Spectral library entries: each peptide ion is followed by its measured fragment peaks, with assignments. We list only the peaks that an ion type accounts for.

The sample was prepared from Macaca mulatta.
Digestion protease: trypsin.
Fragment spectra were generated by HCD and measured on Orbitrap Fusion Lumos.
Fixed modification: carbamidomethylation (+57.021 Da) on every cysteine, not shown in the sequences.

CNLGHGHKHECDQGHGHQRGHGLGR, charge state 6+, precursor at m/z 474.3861
175.119	16	y1
232.141	16	y2
258.055	15	b2-NH3
275.082	29	b2
339.855	20	y9^3+
358.862	72	y10^3+
402.249	21	y4
404.550	26	y11^3+
440.749	38	y8^2+
460.242	27	int(HGHK)
471.386	18	p-H2O^6+
471.553	100	p-NH3^6+
471.720	88	p-NH3^6+ iso1
504.587	19	y14^3+
509.281	47	y9^2+
537.791	91	y10^2+
557.929	30	y15^3+
600.945	30	y16^3+
601.280	37	y16^3+ iso1
606.315	18	y11^2+
634.829	19	y12^2+
646.631	34	y17^3+
698.859	18	y13^2+
Confidence: confident

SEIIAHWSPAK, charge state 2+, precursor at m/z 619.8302
129.102	22	y1-H2O
130.086	9	y1-NH3
147.113	25	y1
189.087	33	a2
199.181	8	int(II-CO)
209.105	4	int(AH)
217.082	94	b2
218.151	8	y2
227.176	4	int(II)
297.192	5	y3-H2O
302.172	3	a3
315.203	38	y3
322.189	7	int(IAH)
324.147	3	int(HW)
330.167	74	b3
363.192	8	y6^2+
384.225	4	y4-H2O
395.182	3	int(AHW)
398.710	9	y7^2+
402.236	29	y4
411.178	7	int(HWS)
415.256	4	a4
443.252	13	b4
455.252	20	y8^2+
482.217	9	int(AHWS)
508.270	6	int(IAHW)
511.795	34	y9^2+
514.288	7	b5
588.316	35	y5
610.822	5	p-H2O^2+
623.357	5	a6
651.349	16	b6
725.374	44	y6
796.413	100	y7
809.429	6	a7
837.429	10	b7
909.496	72	y8
924.459	27	b8
1022.575	27	y9
1092.550	13	b10
Confidence: confident

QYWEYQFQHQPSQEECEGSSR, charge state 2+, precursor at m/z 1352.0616
159.092	6	immonium W
262.154	6	y2
292.129	8	b2
316.130	9	int(WE)
406.204	10	y4
461.181	6	b3-NH3
590.226	10	b4-NH3
695.276	8	y6
753.291	5	b5-NH3
824.328	6	y7
953.349	6	y8
1028.421	5	b7-NH3
1265.508	100	y11
1310.560	6	b9
1343.054	21	p-H2O^2+
1343.552	44	p-NH3^2+
1376.539	8	y12-NH3
1393.572	24	y12
1421.606	15	b10-NH3
1438.616	10	b10
1530.616	21	y13
1658.673	8	y14
1805.752	9	y15
Confidence: confident

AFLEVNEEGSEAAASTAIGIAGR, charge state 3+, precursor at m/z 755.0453
175.118	6	y1
191.117	27	a2
219.112	30	b2
232.139	12	y2
243.133	15	int(LE)
244.092	6	int(NE)
286.150	5	y3-NH3
303.177	24	y3
332.197	23	b3
342.202	6	int(LEV)
343.161	4	int(EVN)
373.134	4	int(NEE)
390.202	5	int(FLE)
416.262	21	y4
433.245	6	a4
456.254	4	y5-NH3
461.240	31	b4
473.283	100	y5
532.313	6	a5
560.309	25	b5
586.368	84	y6
657.406	54	y7
758.453	41	y8
786.363	8	b7-NH3
803.397	10	b7
827.475	3	y9-H2O
845.487	80	y9
898.516	6	y10-H2O
915.417	4	b8-NH3
916.522	52	y10
932.438	9	b8
969.544	5	y11-H2O
987.561	27	y11
989.460	6	b9
1058.588	11	y12
1076.494	7	b10
1205.535	15	b11
1276.575	12	b12
1331.688	6	y15
Confidence: confident